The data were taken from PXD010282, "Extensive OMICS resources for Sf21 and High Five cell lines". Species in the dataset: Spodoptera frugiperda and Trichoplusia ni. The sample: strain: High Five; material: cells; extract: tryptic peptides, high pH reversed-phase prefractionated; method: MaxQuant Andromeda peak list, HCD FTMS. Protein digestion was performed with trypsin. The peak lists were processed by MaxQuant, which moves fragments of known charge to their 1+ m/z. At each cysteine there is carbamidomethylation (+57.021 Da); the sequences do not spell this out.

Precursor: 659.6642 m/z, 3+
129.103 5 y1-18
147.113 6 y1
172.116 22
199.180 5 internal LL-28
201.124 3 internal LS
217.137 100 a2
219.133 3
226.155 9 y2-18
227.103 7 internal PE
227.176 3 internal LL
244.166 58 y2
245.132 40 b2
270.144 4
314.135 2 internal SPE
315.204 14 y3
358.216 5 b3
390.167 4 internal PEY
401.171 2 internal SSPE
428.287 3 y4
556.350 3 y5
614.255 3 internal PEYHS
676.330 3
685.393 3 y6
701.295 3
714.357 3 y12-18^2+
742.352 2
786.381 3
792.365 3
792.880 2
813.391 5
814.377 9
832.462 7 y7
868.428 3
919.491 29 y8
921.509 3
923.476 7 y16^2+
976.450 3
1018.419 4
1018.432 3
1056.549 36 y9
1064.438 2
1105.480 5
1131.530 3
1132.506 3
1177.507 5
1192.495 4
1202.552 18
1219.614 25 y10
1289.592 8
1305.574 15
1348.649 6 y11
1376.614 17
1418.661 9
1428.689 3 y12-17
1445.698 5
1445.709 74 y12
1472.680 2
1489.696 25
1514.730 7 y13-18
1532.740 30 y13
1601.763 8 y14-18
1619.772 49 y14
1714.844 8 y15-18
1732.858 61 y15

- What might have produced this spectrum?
  MLLSSPEYHSFEQLAPK (99%)

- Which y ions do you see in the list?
  y1, y2, y3, y4, y5, y6, y7, y8, y9, y10, y11, y12, y13, y14, y15 and y16.

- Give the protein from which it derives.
  peptidylprolyl isomerase (LOC113509019, A0A7E5X637, Trichoplusia ni), residues 77 to 93.